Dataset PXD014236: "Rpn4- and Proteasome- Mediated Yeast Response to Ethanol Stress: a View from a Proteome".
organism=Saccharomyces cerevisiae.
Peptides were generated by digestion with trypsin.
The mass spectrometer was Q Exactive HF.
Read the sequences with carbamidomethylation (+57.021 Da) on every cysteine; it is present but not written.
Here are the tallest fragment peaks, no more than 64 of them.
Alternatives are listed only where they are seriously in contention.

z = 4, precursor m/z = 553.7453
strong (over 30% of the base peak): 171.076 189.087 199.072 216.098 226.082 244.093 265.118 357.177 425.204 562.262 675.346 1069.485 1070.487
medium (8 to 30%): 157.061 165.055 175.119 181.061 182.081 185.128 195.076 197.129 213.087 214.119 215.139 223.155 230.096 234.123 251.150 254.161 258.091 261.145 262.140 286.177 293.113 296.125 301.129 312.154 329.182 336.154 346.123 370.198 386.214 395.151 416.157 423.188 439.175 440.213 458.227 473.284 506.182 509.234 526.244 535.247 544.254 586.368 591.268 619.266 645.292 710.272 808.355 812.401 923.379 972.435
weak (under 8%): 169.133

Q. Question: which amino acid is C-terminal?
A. K, lysine.

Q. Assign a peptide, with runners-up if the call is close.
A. NEITNPESEEPCHLHYDK
Conf.: 99%

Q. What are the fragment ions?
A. internal IT-H2O (197.129); internal IT (215.139); a(2)+ (216.098); internal HL-CO (223.155); b(2)-H2O+ (226.082); internal PC-CO (230.096); b(2)+ (244.093); internal HL (251.150); internal PC (258.091); y(2)+ (262.140); internal HY (301.129); a(3)+ (329.182); internal ESE (346.123); b(3)+ (357.177); internal PCH (395.151); internal HYD (416.157); y(3)+ (425.204); b(4)-H2O+ (440.213); b(4)+ (458.227); y(8)-H2O++ (526.244); y(8)++ (535.247); y(4)-H2O+ (544.254); y(4)+ (562.262); y(15)+++ (619.266); internal PCHLH (645.292); y(5)+ (675.346); internal PCHLHY (808.355); y(6)+ (812.401); y(7)+ (972.435); y(8)+ (1069.485); y(8)+ iso1 (1070.487)

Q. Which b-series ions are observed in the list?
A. b2, b3 and b4.